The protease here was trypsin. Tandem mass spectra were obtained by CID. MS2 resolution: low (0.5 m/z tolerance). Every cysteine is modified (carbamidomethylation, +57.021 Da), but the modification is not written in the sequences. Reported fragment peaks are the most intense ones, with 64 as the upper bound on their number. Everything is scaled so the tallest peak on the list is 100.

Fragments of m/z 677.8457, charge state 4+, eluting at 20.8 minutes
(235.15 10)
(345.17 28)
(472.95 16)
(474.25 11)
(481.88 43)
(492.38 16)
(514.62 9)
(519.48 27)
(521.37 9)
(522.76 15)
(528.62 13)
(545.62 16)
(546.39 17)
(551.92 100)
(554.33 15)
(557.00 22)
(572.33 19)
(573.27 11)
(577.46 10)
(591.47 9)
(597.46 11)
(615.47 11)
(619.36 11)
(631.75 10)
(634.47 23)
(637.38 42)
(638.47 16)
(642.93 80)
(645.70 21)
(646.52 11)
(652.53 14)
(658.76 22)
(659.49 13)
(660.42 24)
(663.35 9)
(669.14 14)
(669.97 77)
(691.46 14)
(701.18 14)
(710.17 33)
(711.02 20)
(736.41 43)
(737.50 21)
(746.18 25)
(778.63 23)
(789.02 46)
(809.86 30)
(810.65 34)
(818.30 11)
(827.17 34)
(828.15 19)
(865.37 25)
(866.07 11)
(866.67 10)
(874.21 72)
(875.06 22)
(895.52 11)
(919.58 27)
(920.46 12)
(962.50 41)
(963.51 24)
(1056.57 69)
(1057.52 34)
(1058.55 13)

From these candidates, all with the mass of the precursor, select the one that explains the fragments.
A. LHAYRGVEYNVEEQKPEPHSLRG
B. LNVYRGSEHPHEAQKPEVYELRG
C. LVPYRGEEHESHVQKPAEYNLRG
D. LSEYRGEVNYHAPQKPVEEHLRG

LNVYRGSEHPHEAQKPEVYELRG, candidate B. Matching b and y ions: 7 for A, 31 for B, 11 for C and 9 for D.

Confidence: high, 99%
Interpreted peaks:
ion	m/z
y3	345.17
y4	474.25
y5	637.38
y6	736.41
y7	865.37
y8	962.50
y8(2+)	481.88
y13(2+)	778.63
y14(2+)	827.17
y14(3+)	551.92
y15(2+)	895.52
b8	919.58
b9	1056.57
b10(2+)	577.46
b14(2+)	809.86
b15(2+)	874.21
y5-H2O	619.36
y11(2+) or b11(2+)	645.70
y12(2+) or b12(2+)	710.17
y5 isotope	638.47
y6 isotope	737.50
b8 isotope	920.46
y8 isotope	963.51
b9 isotope	1057.52